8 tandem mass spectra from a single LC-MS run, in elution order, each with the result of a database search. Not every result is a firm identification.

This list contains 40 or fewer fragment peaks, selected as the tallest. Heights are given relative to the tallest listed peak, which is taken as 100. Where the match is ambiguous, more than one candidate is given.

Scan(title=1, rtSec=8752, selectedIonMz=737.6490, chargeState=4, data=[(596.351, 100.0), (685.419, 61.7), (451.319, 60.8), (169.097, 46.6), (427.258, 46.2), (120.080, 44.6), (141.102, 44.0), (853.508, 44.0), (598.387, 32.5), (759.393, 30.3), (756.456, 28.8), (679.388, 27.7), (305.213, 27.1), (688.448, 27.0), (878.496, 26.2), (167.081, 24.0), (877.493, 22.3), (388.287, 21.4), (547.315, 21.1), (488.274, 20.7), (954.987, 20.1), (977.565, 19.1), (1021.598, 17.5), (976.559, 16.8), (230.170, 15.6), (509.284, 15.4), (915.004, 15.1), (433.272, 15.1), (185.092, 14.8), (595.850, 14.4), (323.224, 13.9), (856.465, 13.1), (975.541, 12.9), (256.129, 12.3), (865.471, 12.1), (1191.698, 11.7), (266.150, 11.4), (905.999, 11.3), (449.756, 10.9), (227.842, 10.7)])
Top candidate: [TMTpro]-QNPDK[TMTpro]PS[Phospho]PSTSVPAPASFK[TMTpro] (fairly confident)
Modified residues: a TMTpro tag on the N-terminus, a TMTpro tag on K5, phosphorylation on S7 and a TMTpro tag on K19 | Observed mass: 2946.567 Da
Fragment assignments: 451.319 = y1 +K[TMTpro], 598.387 = y2 +F, 685.419 = y3 +S, 756.456 = y4 +A, 853.508 = y5 +P, 427.258 = y5^2+, 1021.598 = y7 +PA, 433.272 = b1 +[TMTpro]-Q, 547.315 = b2 +N, 759.393 = b4 +PD, 1191.698 = b5 +K[TMTpro], 596.351 = b5^2+, 679.388 = b7-H3PO4^2+, 865.471 = b11-H3PO4^2+, 915.004 = b12-H3PO4^2+, 954.987 = b12-H2O^2+, 141.102 = int. PA-CO, 167.081 = int. PS-H2O, 169.097 = int. PA, 185.092 = int. PS, 256.129 = int. PAS, 266.150 = int. PAP, 120.080 = imm(F), 305.213 = intact tag

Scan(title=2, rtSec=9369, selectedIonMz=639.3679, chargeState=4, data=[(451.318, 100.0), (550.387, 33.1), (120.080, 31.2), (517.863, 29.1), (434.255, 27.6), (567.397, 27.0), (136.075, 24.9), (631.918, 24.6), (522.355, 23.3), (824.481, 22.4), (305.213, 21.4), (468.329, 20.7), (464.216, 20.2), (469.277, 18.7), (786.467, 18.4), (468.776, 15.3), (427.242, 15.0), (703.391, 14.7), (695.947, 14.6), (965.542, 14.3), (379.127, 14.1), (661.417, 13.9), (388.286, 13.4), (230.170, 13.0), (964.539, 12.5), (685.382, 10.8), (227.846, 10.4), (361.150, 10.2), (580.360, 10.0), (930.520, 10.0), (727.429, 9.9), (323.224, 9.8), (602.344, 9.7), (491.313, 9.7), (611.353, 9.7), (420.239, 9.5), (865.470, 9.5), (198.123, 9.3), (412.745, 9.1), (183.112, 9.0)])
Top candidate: [TMTpro]-K[TMTpro]VVVVEQN[Deamidated]GS[Phospho]FQVK[TMTpro] (fairly confident)
Modified residues: a TMTpro tag on the N-terminus, a TMTpro tag on K1, deamidation on N8, phosphorylation on S10 and a TMTpro tag on K14 | Observed mass: 2553.442 Da
Fragment assignments: 451.318 = y1 +K[TMTpro], 550.387 = y2 +V, 468.329 = b3^2+ +[TMTpro]-K[TMTpro]VV, 517.863 = b4^2+ +V, 567.397 = b5^2+ +V, 631.918 = b6^2+ +E, 695.947 = b7^2+ +Q, 865.470 = b10^2+ +N[Deamidated]GS[Phospho], 661.417 = y3-NH3, 120.080 = imm(F), 305.213 = intact tag

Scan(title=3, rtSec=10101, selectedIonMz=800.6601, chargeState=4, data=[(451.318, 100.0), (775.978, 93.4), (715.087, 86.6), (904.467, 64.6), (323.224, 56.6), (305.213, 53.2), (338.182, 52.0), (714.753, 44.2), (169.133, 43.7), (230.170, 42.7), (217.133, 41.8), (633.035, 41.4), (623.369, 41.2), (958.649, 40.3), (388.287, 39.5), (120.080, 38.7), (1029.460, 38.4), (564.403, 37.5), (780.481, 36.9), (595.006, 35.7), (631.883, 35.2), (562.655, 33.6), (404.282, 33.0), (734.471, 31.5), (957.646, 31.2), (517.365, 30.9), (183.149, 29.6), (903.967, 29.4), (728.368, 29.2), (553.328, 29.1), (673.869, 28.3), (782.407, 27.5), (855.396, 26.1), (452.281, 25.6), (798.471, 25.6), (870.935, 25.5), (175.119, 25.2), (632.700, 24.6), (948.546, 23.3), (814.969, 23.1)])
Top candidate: [TMTpro]-FTSQQGPIK[TMTpro]PVS[Phospho]PNSSPFGTDYR picked at isotope +1 (tentative); else [TMTpro]-FTS[Phospho]QQGPIK[TMTpro]PVSPNSSPFGTDYR picked at isotope +1 (doubtful)
Observed mass: 3198.611 Da (M+1 peak)
Fragment assignments under the best match: 175.119 = y1 +R, 338.182 = y2 +Y, 855.396 = y7, 1029.460 = y9 +SS, 452.281 = b1 +[TMTpro]-F, 553.328 = b2 +T, 798.471 = b9^2+, 120.080 = imm(F), 305.213 = intact tag

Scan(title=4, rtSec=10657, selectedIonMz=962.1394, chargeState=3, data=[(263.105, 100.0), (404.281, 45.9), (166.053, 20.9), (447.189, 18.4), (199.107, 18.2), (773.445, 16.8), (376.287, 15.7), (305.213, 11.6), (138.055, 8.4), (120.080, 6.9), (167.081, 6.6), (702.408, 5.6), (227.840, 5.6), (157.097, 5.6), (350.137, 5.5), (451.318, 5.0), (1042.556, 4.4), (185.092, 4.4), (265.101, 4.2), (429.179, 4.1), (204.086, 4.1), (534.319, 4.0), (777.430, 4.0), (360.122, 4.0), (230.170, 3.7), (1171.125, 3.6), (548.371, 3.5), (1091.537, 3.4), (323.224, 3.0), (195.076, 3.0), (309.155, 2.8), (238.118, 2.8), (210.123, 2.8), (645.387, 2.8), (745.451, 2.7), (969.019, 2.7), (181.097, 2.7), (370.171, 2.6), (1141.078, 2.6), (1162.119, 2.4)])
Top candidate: [TMTpro]-VPSGQPPNFVRS[Phospho]PGTGAFVGTPSPM[Oxidation] (tentative); else [TMTpro]-VPSGQPPNFVRSPGTGAFVGT[Phospho]PSPM[Oxidation] (doubtful); else [TMTpro]-VPSGQPPNFVRSPGT[Phospho]GAFVGTPSPM[Oxidation] (doubtful)
Observed mass: 2883.396 Da
Fragment assignments under the best match: 166.053 = y1 +M[Oxidation], 263.105 = y2 +P, 350.137 = y3 +S, 447.189 = y4 +P, 404.281 = b1 +[TMTpro]-V, 645.387 = b4 +PSG, 773.445 = b5 +Q, 199.107 = y2-CH4SO, 429.179 = y4-H2O, 376.287 = a1, 745.451 = a5, 157.097 = int. VG, 167.081 = int. PS-H2O, 185.092 = int. PS, 309.155 = int. PPN, 370.171 = int. PSGQ, 120.080 = imm(F), 305.213 = intact tag

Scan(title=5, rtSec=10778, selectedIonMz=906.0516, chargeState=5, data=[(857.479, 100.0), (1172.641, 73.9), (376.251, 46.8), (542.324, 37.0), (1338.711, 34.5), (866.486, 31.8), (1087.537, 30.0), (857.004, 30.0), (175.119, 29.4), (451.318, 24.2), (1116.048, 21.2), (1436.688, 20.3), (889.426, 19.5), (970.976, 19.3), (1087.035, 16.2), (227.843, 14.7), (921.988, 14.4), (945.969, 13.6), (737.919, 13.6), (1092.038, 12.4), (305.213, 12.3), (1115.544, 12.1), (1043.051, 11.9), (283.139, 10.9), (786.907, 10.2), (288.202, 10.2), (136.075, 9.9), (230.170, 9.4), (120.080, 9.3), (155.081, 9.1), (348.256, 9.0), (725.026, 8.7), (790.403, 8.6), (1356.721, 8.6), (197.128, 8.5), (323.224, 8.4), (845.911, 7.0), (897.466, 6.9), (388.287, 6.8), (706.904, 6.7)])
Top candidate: [TMTpro]-K[TMTpro]IS[Phospho]ENSYSLDDLEIGPGQLSSSTFDSEK[TMTpro]NESR picked at isotope +1 (tentative); else [TMTpro]-K[TMTpro]ISENS[Phospho]YSLDDLEIGPGQLSSSTFDSEK[TMTpro]NESR picked at isotope +1 (doubtful); else [TMTpro]-K[TMTpro]IS[Phospho]ENSYSLDDLEIGPGQ[Deamidated]LSSSTFDSEK[TMTpro]NESR (doubtful)
Observed mass: 4525.222 Da (M+1 peak)
Fragment assignments under the best match: 175.119 = y1 +R, 845.911 = y12^2+, 889.426 = y13^2+ +S, 945.969 = y14^2+ +L, 1087.035 = y17^2+ +PGQ, 725.026 = y17^3+, 1115.544 = y18^2+ +G, 970.976 = b11^2+, 1092.038 = b13^2+ +LE, 706.904 = b7-H3PO4^2+, 790.403 = b8-H2O^2+, 921.988 = b11-H3PO4^2+, 1043.051 = b13-H3PO4^2+, 283.139 = int. PGQ, 120.080 = imm(F), 136.075 = imm(Y), 305.213 = intact tag, 1087.537 = y17^2+ M+1, 1116.048 = y18^2+ M+1

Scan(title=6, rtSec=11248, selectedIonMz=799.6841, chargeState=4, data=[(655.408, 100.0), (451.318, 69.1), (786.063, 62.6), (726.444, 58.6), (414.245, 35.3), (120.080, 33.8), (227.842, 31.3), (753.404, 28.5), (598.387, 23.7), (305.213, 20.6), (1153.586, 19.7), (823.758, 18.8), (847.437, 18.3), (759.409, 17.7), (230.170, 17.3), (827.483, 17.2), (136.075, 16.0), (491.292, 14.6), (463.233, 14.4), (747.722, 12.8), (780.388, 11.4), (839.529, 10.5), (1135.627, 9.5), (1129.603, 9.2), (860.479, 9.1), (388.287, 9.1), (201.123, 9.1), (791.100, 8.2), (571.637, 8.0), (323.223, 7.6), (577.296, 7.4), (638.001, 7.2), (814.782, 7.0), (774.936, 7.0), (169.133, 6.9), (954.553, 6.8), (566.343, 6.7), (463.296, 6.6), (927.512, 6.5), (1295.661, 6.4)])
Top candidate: [TMTpro]-WPRT[Phospho]PK[TMTpro]EEAQSLEDLAGFK[TMTpro] picked at isotope +1 (confident)
Modified residues: a TMTpro tag on the N-terminus, phosphorylation on T4, a TMTpro tag on K6 and a TMTpro tag on K19 | Observed mass: 3194.707 Da (M+1 peak)
Fragment assignments: 451.318 = y1 +K[TMTpro], 598.387 = y2 +F, 655.408 = y3 +G, 726.444 = y4 +A, 839.529 = y5 +L, 954.553 = y6 +D, 1135.627 = y15^2+, 491.292 = b1 +[TMTpro]-W, 463.233 = b4^2+ +PRT[Phospho], 571.637 = b8^3+, 638.001 = b10^3+ +AQ, 747.722 = b13^3+ +SLE, 786.063 = b14^3+ +D, 823.758 = b15^3+ +L, 847.437 = b16^3+ +A, 1295.661 = y17-NH3^2+, 827.483 = b4-H3PO4, 414.245 = b4-H3PO4^2+, 1129.603 = b14-H3PO4^2+, 463.296 = a1, 774.936 = parent-H3PO4^4+, 201.123 = int. SL, 120.080 = imm(F), 305.213 = intact tag

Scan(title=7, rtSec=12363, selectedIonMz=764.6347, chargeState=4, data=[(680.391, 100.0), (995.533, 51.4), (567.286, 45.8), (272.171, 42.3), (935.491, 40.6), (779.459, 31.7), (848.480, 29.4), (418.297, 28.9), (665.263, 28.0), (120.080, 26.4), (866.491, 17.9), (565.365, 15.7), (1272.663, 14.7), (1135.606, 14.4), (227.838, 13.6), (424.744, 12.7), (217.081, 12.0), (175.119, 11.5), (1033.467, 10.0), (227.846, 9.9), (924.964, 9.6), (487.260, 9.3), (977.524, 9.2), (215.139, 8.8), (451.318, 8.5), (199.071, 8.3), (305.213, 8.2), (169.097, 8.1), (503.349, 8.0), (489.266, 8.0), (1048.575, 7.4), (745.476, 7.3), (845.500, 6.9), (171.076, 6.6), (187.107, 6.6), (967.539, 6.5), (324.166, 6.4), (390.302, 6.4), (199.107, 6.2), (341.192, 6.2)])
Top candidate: [TMTpro]-LFDVSEITSAAM[Oxidation]VHSLPTAVPES[Phospho]PR picked at isotope +1 (confident)
Modified residues: a TMTpro tag on the N-terminus, oxidation on M12 and phosphorylation on S23 | Observed mass: 3054.510 Da (M+1 peak)
Fragment assignments: 175.119 = y1 +R, 272.171 = y2 +P, 665.263 = y5 +PES[Phospho], 1033.467 = y9, 418.297 = b1 +[TMTpro]-L, 565.365 = b2 +F, 680.391 = b3 +D, 779.459 = b4 +V, 866.491 = b5 +S, 995.533 = b6 +E, 341.192 = y3-H3PO4, 567.286 = y5-H3PO4, 935.491 = y9-H3PO4, 1048.575 = y10-H3PO4, 1135.606 = y11-H3PO4, 1272.663 = y12-H3PO4, 924.964 = y18-H3PO4^2+, 848.480 = b5-H2O, 977.524 = b6-H2O, 390.302 = a1, 967.539 = a6, 169.097 = int. VS-H2O, 187.107 = int. VS, 199.071 = int. SE-H2O, 199.107 = int. PT, 215.139 = int. IT, 217.081 = int. SE, 324.166 = int. VHS, 120.080 = imm(F), 305.213 = intact tag

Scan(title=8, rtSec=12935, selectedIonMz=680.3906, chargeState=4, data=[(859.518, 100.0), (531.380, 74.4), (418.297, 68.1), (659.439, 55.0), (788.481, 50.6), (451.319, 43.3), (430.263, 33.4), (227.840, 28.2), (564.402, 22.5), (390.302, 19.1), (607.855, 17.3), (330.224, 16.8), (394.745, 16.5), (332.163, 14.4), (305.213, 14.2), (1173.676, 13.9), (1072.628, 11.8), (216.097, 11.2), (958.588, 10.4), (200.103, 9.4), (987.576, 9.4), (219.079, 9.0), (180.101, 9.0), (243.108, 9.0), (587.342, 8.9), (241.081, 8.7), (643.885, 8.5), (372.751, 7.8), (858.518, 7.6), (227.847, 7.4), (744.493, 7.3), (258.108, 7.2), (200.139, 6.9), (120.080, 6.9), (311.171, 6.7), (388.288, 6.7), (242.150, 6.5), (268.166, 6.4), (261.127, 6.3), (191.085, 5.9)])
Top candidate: [TMTpro]-ILQEAQNLM[Oxidation]ALTNVDT[Dehydrated]PLK[TMTpro] (fairly confident)
Modified residues: a TMTpro tag on the N-terminus, oxidation on M9, dehydration on T16 and a TMTpro tag on K19 | Observed mass: 2717.533 Da
Fragment assignments: 451.319 = y1 +K[TMTpro], 564.402 = y2 +L, 744.493 = y4 +T[Dehydrated]P, 372.751 = y4^2+, 430.263 = y5^2+ +D, 958.588 = y6 +V, 1072.628 = y7 +N, 1173.676 = y8 +T, 587.342 = y8^2+, 643.885 = y9^2+ +L, 418.297 = b1 +[TMTpro]-I, 531.380 = b2 +L, 659.439 = b3 +Q, 788.481 = b4 +E, 859.518 = b5 +A, 987.576 = b6 +Q, 390.302 = a1, 191.085 = int. M[Oxidation]A-CO, 200.103 = int. AQ, 216.097 = int. TN, 219.079 = int. M[Oxidation]A, 242.150 = int. LQ, 243.108 = int. QN, 258.108 = int. QE, 261.127 = int. LM[Oxidation], 332.163 = int. LM[Oxidation]A, 305.213 = intact tag

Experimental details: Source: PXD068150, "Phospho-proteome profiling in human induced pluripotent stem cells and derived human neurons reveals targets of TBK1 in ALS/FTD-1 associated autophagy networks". Organism(s): Homo sapiens. Digestion of the proteins employed trypsin. Fragmented by HCD.